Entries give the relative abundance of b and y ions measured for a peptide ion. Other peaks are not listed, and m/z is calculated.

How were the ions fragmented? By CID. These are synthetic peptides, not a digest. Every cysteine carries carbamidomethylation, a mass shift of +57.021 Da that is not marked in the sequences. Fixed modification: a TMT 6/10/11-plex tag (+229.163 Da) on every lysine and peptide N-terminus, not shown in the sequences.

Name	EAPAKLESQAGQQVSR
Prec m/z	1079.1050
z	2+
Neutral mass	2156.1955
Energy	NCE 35
n  Product m/z  Int. [%]  Annotation
1  359.213  4  b1
2  430.250  15  b2
3  489.278  4  y4
4  598.340  6  b4
5  617.337  1  y5
6  642.882  2  b8++
7  674.358  10  y6
8  706.911  2  b9++
9  742.430  2  b10++
10  745.395  10  y7
11  770.940  2  b11++
12  780.439  4  y12++
13  815.957  3  y13++
14  834.970  7  b12++
15  864.484  37  y14++
16  873.454  11  y8
17  898.999  22  b13++
18  900.002  100  y15++
19  948.533  7  b14++
20  955.598  32  b5
21  960.486  65  y9
22  992.049  9  b15++
23  1068.682  14  b6
24  1089.528  11  y10
25  1197.724  42  b7
26  1202.612  32  y11
27  1284.756  7  b8
28  1412.815  7  b9
29  1483.852  13  b10
30  1540.874  6  b11
31  1559.870  9  y12
32  1630.907  1  y13
33  1668.932  6  b12
34  1727.960  38  y14
35  1796.991  3  b13
36  1798.997  16  y15
37  1896.059  2  b14
38  1983.091  6  b15
$$$$

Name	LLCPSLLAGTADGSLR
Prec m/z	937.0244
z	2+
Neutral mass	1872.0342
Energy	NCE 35
n  Product m/z  Int. [%]  Annotation
1  343.254  29  b1
2  432.257  83  y4
3  456.338  37  b2
4  547.283  4  y5
5  616.369  53  b3
6  618.321  4  y6
7  629.344  1  y13++
8  713.422  2  b4
9  719.368  5  y7
10  765.901  2  y15++
11  776.390  19  y8
12  800.454  10  b5
13  847.427  24  y9
14  913.538  24  b6
15  960.511  17  y10
16  1026.622  27  b7
17  1073.595  7  y11
18  1097.659  22  b8
19  1154.681  6  b9
20  1160.627  7  y12
21  1255.728  6  b10
22  1257.680  100  y13
23  1326.765  4  b11
24  1417.710  51  y14
25  1441.792  78  b12
26  1498.814  3  b13
27  1530.794  40  y15
28  1585.846  3  b14
29  1698.930  6  b15
$$$$

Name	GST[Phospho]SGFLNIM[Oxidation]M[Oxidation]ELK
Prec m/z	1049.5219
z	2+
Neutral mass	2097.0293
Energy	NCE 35
n  Product m/z  Int. [%]  Annotation
1  374.224  1  b2
2  376.276  12  y1
3  489.360  4  y2
4  555.238  5  b3
5  618.402  2  y3
6  642.270  2  b4
7  699.291  2  b5
8  765.438  3  y4
9  846.360  7  b6
10  862.914  5  y12++
11  906.430  2  y13++
12  912.473  5  y5
13  959.444  100  b7
14  1025.557  7  y6
15  1073.487  4  b8
16  1139.600  8  y7
17  1186.571  5  b9
18  1252.684  6  y8
19  1333.606  1  b10
20  1399.753  3  y9
21  1456.774  3  y10
22  1480.641  7  b11
23  1543.806  16  y11
24  1609.684  2  b12
25  1722.768  4  b13
$$$$

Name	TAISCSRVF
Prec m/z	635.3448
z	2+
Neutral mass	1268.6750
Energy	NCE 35
n  Product m/z  Int. [%]  Annotation
1  265.155  2  y2
2  331.218  11  b1
3  402.255  19  b2
4  421.256  2  y3
5  434.721  1  y7++
6  470.239  7  y8++
7  503.271  100  b7++
8  508.288  6  y4
9  515.339  27  b3
10  552.805  45  b8++
11  602.371  44  b4
12  668.318  4  y5
13  755.350  21  y6
14  762.402  12  b5
15  849.434  7  b6
16  868.435  15  y7
17  939.472  24  y8
$$$$

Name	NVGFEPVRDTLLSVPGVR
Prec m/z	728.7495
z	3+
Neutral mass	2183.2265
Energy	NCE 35
n  Product m/z  Int. [%]  Annotation
1  344.213  13  b1
2  428.262  19  y4
3  443.282  9  b2
4  471.293  2  y9++
5  500.303  8  b3
6  527.330  13  y5
7  564.822  13  b8++
8  606.857  6  y11++
9  614.362  22  y6
10  622.335  37  b9++
11  647.371  15  b4
12  656.391  6  y12++
13  672.859  16  b10++
14  704.917  100  y13++
15  769.438  7  y14++
16  776.414  63  b5
17  785.943  10  b12++
18  829.459  34  b13++
19  840.530  12  y8
20  842.973  6  y15++
21  871.483  30  y16++
22  873.467  6  b6
23  878.993  29  b14++
24  921.018  20  y17++
25  927.520  10  b15++
26  941.578  18  y9
27  956.031  13  b16++
28  972.535  5  b7
29  1005.565  16  b17++
30  1056.605  14  y10
31  1212.706  1  y11
32  1854.032  1  b15
$$$$